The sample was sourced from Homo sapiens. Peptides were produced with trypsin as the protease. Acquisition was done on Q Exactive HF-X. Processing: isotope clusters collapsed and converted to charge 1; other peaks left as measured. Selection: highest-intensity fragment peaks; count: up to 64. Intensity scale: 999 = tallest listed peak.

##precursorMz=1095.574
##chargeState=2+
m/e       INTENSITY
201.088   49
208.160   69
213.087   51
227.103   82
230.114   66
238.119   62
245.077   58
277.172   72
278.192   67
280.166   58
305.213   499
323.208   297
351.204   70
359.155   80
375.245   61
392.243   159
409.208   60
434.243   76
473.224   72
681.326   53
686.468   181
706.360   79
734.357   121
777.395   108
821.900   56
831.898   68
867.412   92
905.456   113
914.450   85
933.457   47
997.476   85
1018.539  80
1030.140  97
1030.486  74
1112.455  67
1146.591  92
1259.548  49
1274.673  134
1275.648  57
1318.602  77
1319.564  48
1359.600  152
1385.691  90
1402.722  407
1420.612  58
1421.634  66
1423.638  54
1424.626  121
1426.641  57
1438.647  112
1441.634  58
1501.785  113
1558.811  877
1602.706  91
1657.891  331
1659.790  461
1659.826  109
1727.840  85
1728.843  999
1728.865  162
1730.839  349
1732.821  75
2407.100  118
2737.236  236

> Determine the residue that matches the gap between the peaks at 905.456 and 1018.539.
They sit 113.083 apart, and that matches leucine or isoleucine (L/I) (residue mass 113.084).

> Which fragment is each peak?
1558.811	y13
1402.722	y11
1657.891	y14
1728.865	b16-NH3
1274.673	y10
905.456	y7
1501.785	y12
777.395	y6
1146.591	y9
1385.691	y11-NH3
1018.539	y8
706.360	y5

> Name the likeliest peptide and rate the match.
FANSLVGVQQQLQAFNTYR(+6.02)
Confidence in the match: 0.99
Also possible: n/a

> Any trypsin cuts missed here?
None present.

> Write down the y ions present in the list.
y5, y6, y7, y8, y9, y10, y11, y12, y13 and y14.

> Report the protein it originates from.
Spectrin beta chain, non-erythrocytic 1 (SPTBN1, Q01082), residues 330 to 348.

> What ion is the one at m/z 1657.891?
The peak at m/z 1657.891 is y14: the last 14 residues (VGVQQQLQAFNTYR), charge 1+.